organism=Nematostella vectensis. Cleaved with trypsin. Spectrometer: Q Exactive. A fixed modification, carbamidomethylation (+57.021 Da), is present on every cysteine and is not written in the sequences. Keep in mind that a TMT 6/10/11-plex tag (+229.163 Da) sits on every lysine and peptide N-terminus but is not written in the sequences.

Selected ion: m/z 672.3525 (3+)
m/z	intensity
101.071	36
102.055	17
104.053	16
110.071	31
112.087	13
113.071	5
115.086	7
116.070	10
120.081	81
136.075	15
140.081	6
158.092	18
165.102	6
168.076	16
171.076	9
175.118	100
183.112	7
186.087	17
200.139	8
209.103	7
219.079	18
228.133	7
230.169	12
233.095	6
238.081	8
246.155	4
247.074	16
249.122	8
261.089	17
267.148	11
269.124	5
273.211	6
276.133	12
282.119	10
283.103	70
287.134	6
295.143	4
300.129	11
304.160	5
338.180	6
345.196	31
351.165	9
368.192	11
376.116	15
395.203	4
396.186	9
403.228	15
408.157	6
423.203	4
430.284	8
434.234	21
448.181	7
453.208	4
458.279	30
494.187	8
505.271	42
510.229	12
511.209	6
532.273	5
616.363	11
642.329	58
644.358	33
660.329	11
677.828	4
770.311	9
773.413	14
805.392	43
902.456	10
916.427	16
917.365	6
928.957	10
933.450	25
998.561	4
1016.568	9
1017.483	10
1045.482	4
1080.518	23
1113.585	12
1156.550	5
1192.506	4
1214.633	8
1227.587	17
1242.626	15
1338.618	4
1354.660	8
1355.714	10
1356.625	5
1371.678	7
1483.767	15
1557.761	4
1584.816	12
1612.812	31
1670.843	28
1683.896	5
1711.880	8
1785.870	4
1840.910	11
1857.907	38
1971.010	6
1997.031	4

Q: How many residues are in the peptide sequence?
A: It contains 14 residues.

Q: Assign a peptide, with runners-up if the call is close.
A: DIWPTRDEIQEVER (near certain)

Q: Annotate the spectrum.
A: 101.071 -> imm(Q), 102.055 -> imm(E), 112.087 -> imm(R-NH3), 158.092 -> y1-NH3, 175.118 -> y1, 230.169 -> whole tag, 287.134 -> y2-NH3, 304.160 -> y2, 345.196 -> b1, 403.228 -> y3, 430.284 -> a2, 458.279 -> b2, 532.273 -> y4, 616.363 -> a3, 644.358 -> b3, 660.329 -> y5, 677.828 -> y11-NH3(2+), 773.413 -> y6, 902.456 -> y7, 998.561 -> b6, 1017.483 -> y8, 1113.585 -> b7, 1156.550 -> y9-NH3, 1214.633 -> a8, 1242.626 -> b8, 1354.660 -> y11-NH3, 1355.714 -> b9, 1371.678 -> y11, 1483.767 -> b10, 1557.761 -> y12, 1584.816 -> a11, 1612.812 -> b11, 1670.843 -> y13, 1711.880 -> b12, 1840.910 -> b13

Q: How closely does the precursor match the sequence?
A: The calculated m/z comes out at 672.3514, for an error of +1.7 ppm.

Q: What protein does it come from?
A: Cytoplasmic aconitate hydratase (NEMVEDRAFT_v1g93721, A7RU37), residues 561 to 574.

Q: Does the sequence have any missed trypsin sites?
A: 1 altogether: after R6.

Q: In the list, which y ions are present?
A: y1, y2, y3, y4, y5, y6, y7, y8, y11, y12 and y13.